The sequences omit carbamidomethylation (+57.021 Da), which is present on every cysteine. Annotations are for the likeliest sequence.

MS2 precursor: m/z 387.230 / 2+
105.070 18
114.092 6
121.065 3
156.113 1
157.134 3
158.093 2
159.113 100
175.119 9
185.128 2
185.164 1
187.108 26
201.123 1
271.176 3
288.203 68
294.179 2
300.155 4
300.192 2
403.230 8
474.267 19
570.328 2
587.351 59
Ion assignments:
y1 +R 175.119
y2 +L 288.203
y3 +D 403.230
y4 +A 474.267
y5 +L 587.351
y5++ 294.179
b2 +SV 187.108
b3 +L 300.192
y1-NH3 158.093
y2-NH3 271.176
y5-NH3 570.328
a2 159.113
int(LA-CO) 157.134
int(LA) 185.128
int(LAD) 300.155
Best match: SVLADLR
Confidence: 50%
Also possible: SVIADLR 50%
The sequence fits with Ile and with Leu.

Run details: The study covers Homo sapiens and Burkholderia thailandensis. Click reaction with biotin-alkyne and streptavidin enrichment; short SDS-PAGE lane cut into 10 bands, in-gel trypsin digestion; nanoLC C18 coupled to Q Exactive, data-dependent top-15, label-free spectral counting. Sample details: extract: total lysate (input); fraction: gel band 10. Proteins were proteolysed with trypsin. Instrument = Q Exactive.